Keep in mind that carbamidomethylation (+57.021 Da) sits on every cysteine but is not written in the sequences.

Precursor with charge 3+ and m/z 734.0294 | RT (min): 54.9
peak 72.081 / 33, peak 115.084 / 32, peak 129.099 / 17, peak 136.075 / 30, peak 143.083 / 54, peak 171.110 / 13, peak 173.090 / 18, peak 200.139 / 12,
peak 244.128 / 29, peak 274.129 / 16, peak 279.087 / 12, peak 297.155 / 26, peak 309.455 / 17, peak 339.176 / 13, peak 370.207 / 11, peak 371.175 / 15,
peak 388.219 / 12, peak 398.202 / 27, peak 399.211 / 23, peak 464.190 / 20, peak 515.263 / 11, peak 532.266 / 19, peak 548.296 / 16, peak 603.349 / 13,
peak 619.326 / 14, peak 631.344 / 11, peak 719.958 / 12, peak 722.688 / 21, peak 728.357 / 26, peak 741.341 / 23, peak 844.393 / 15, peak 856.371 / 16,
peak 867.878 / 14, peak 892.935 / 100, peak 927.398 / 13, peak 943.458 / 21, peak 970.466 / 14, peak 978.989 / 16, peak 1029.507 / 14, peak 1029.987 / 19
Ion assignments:
741.341,y6
371.175,y6++
856.371,y7 +D
927.398,y8 +A
844.393,y15++
892.935,y16++ +P
943.458,y17++ +T
978.989,y18++ +A
1029.507,y19++ +T
143.083,b2 +AA
244.128,b3 +T
970.466,y18-NH3++
297.155,b4-H2O
398.202,b5-H2O
115.084,a2
728.357,precursor-NH3+++
631.344,int(PGTLYV)
72.081,imm. V
136.075,imm. Y
Proposed peptides:
  AATATPGTLYVQVADPNMDHK: 0.90
Molecular formula: C95H150N26O32S
Monoisotopic mass: 2199.0630 Da
Precursor error: +1.5 ppm
Backbone bonds with an ion: 8 of 20
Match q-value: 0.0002
Protein match: Endoglucanase (L484_015352, W9RC29)
Residues: 132-152
Measured neutral mass: 2199.066 Da
Residues the ladder does not order: G7-V13, P16-K21

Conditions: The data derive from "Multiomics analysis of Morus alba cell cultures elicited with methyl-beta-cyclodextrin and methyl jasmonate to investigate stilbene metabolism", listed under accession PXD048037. This one is from Morus alba. Sample details: material: suspension culture cells; extract: total protein, phenol extraction, tryptic digest; time: 72 h. Cleaved with trypsin. Tandem mass spectra were obtained on 6550 iFunnel Q-TOF LC/MS by means of CID fragmentation.